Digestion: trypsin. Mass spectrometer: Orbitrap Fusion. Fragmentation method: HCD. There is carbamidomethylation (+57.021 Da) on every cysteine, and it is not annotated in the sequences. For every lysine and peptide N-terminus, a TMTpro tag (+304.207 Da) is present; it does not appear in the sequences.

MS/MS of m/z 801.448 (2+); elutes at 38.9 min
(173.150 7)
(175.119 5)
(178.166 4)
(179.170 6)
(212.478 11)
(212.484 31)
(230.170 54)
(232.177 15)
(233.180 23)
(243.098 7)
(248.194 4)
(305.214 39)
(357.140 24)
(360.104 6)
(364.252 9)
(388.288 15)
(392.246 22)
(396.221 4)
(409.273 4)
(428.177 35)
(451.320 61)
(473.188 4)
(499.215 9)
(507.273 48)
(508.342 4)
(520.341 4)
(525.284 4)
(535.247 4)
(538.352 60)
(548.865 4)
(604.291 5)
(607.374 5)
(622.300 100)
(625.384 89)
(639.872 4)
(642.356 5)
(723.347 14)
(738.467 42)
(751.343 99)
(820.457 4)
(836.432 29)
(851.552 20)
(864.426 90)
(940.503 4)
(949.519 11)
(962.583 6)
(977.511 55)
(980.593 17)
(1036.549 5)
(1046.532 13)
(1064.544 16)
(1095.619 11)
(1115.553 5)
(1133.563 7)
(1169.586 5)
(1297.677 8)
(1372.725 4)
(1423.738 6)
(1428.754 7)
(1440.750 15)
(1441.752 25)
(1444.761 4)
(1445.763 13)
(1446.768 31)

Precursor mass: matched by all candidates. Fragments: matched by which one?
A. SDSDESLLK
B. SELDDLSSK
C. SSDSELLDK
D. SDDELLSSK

D: SDDELLSSK. The b and y ion matches total 4 for A, 8 for B, 3 for C and 14 for D.

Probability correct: 99%
Fragment assignments: 305.214 [whole tag], 360.104 [internal DDE], 364.252 [a1], 392.246 [b1], 451.320 [y1], 473.188 [internal DDEL], 507.273 [b2], 520.341 [y2-H2O], 538.352 [y2], 604.291 [b3-H2O], 607.374 [y3-H2O], 622.300 [b3], 625.384 [y3], 723.347 [a4], 738.467 [y4], 751.343 [b4], 836.432 [a5], 851.552 [y5], 864.426 [b5], 949.519 [a6], 962.583 [y6-H2O], 977.511 [b6], 980.593 [y6], 1036.549 [a7], 1046.532 [b7-H2O], 1064.544 [b7], 1095.619 [y7], 1133.563 [b8-H2O]